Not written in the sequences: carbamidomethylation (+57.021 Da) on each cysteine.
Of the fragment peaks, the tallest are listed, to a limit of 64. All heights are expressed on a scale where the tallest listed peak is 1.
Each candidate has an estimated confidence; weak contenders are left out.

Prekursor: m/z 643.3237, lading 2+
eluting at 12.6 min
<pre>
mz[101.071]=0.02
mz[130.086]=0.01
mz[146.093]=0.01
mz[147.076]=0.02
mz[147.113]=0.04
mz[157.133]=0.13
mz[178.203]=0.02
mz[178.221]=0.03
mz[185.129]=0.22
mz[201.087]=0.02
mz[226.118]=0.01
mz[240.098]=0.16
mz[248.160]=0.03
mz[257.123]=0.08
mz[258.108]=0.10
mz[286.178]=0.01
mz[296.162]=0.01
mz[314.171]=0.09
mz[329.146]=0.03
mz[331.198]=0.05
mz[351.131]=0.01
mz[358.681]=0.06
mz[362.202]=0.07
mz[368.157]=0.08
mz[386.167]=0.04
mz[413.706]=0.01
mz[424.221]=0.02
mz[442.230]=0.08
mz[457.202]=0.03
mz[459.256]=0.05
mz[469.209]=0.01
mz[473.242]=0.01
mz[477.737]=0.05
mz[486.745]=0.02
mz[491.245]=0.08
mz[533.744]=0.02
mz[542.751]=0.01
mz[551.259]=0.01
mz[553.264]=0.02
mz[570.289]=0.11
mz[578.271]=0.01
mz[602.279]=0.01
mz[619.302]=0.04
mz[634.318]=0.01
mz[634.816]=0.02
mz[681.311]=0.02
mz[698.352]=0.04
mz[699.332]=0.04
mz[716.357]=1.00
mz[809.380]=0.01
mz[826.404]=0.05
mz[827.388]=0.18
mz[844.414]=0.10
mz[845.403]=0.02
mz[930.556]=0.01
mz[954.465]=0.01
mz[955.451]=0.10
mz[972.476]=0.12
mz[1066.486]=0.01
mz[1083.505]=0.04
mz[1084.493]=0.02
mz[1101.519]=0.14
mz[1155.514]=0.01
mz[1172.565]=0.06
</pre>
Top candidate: LAEQQPQENTK
Assignment confidence: 99%
Modifications: none; Mass error: +1.4 ppm; Share of listed intensity explained: 93%; Bond coverage: 10 of 10; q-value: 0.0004; Stretches of unproven order: none
Interpreted peaks: 101.071 immonium Q, 130.086 y1-NH3+, 147.113 y1+, 157.133 a2+, 185.129 b2+, 201.087 internal AE, 226.118 internal QP, 240.098 internal EQ-H2O, 248.160 y2+, 257.123 internal QQ, 258.108 internal EQ, 286.178 a3+, 296.162 b3-H2O+, 314.171 b3+, 329.146 internal AEQ, 358.681 y6++, 362.202 y3+, 368.157 internal EQQ-H2O, 386.167 internal EQQ, 413.706 y7-H2O++, 424.221 b4-H2O+, 442.230 b4+, 457.202 internal AEQQ, 469.209 internal PQEN, 473.242 y4-H2O+, 477.737 y8-H2O++, 486.745 y8++, 491.245 y4+, 542.751 y9-NH3++, 551.259 y9++, 553.264 b5-NH3+, 570.289 b5+, 578.271 y10-NH3++, 602.279 y5-NH3+, 619.302 y5+, 634.318 prec-H2O++, 634.816 prec-NH3++, 698.352 y6-H2O+, 699.332 y6-NH3+, 716.357 y6+, 826.404 y7-H2O+, 827.388 y7-NH3+, 844.414 y7+, 845.403 y7+ 13C, 954.465 y8-H2O+, 955.451 y8-NH3+, 972.476 y8+, 1083.505 y9-H2O+, 1084.493 y9-NH3+, 1101.519 y9+, 1155.514 y10-NH3+, 1172.565 y10+

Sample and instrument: Recorded for this sample: run type: standard; material: synthetic tryptic peptide pool. MS/MS on Orbitrap Fusion ETD, fragmentation by HCD. Sample: chemically synthesised peptides.